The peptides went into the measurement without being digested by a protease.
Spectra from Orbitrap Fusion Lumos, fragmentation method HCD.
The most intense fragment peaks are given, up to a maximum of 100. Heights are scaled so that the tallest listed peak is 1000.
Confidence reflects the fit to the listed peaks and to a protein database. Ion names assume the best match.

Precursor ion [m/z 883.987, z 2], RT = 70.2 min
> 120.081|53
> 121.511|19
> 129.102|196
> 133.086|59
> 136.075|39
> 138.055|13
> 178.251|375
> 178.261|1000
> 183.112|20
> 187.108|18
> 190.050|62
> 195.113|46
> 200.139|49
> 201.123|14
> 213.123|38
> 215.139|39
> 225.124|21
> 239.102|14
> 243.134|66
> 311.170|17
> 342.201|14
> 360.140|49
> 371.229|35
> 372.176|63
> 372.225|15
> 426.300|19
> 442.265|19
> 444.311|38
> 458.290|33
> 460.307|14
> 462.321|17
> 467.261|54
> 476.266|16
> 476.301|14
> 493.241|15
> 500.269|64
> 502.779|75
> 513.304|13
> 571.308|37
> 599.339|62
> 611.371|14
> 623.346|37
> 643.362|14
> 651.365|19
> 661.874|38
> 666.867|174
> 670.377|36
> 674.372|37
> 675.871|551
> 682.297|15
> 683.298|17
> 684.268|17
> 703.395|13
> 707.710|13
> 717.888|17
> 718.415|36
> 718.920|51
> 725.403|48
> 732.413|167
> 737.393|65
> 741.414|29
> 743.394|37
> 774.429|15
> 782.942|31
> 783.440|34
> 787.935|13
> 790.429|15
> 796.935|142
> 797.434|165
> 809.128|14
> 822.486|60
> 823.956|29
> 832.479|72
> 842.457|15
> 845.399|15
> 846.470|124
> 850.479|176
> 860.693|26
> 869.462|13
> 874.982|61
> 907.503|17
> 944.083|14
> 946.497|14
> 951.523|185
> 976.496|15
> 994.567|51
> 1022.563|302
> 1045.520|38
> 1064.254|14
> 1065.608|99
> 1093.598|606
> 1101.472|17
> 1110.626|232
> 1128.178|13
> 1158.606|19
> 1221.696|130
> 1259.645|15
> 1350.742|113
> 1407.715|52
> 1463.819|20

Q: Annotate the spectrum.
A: {"y6": 674.372, "b2 +(pyro)-QL": 225.124, "b5 +REL": 623.346, "b6 +N": 737.393, "b7 +I": 850.479, "b8 +T": 951.523, "b8++": 476.266, "b9 +A": 1022.563, "b10 +A": 1093.598, "b11 +K": 1221.696, "b12 +E": 1350.742, "b12++": 675.871, "b13 +I": 1463.819, "b13++": 732.413, "b14++ +E": 796.935, "b15++ +V": 846.470, "b4-NH3": 493.241, "b8-H2O++": 467.261, "b9-H2O++": 502.779, "b12-H2O++": 666.867, "b14-H2O++": 787.935, "a7": 822.486, "a9": 994.567, "a10": 1065.608, "precursor-H2O++": 874.982, "internal AK": 200.139, "internal IT": 215.139, "internal EL": 243.134, "internal IEV": 342.201, "internal KEI": 371.229, "internal EIE": 372.176, "internal TAAK": 372.225, "internal LNIT": 442.265, "internal KEIE": 500.269, "b14++ isotope": 797.434}

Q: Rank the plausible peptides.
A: (pyro)-QLRELNITAAKEIEVG
ID confidence: 0.99

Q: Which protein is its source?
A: Small ribosomal subunit protein eS7 (RPS7, P62081), residues 39 to 54.

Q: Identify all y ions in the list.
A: y6.